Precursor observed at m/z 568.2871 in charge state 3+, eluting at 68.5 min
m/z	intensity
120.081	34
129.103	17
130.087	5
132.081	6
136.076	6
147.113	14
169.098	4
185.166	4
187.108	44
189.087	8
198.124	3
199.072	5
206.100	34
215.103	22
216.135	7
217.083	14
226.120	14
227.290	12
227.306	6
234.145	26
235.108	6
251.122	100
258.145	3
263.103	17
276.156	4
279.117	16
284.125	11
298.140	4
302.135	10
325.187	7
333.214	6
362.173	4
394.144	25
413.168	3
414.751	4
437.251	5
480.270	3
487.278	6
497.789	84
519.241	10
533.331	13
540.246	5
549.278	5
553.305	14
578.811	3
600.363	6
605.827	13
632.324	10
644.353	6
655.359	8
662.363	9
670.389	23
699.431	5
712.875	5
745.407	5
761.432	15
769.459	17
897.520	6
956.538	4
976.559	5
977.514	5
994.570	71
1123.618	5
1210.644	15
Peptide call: MFDVSEPQVHSIVSK
ID confidence: high
Calculated monoisotopic mass: 1701.8396 Da; Error: -0.1 ppm; Bonds covered: 12 of 14; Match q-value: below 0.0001; Neutral mass: 1701.839 Da
Identified fragments:
mz,ion
147.113,y1
234.145,y2
333.214,y3
533.331,y5
670.389,y6
769.459,y7
897.520,y8
994.570,y9
497.789,y9^2
1123.618,y10
1210.644,y11
605.827,y11^2
655.359,y12^2
712.875,y13^2
279.117,b2
394.144,b3
129.103,y1-H2O
130.087,y1-NH3
216.135,y2-H2O
976.559,y9-H2O
553.305,y10-H2O^2
251.122,a2
169.098,internal VS-H2O
187.108,internal VS
189.087,internal SE-CO
198.124,internal PQ-CO
199.072,internal SE-H2O
215.103,internal DV
217.083,internal SE
226.120,internal PQ
235.108,internal FD-CO
263.103,internal FD
284.125,internal DVS-H2O
302.135,internal DVS
325.187,internal PQV
362.173,internal FDV
437.251,internal VHSI
549.278,internal PQVHS
662.363,internal PQVHSI
120.081,imm. F

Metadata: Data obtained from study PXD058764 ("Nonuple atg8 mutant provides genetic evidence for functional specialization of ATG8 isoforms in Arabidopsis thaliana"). Sample from Arabidopsis thaliana. Recorded for this sample: strain: Col-0; material: seedlings, 7-day-old; extract: streptavidin pull-down of biotinylated proteins, on-bead trypsin digest. The protease here was trypsin. Acquisition details: instrument Orbitrap Exploris 480, fragmentation HCD.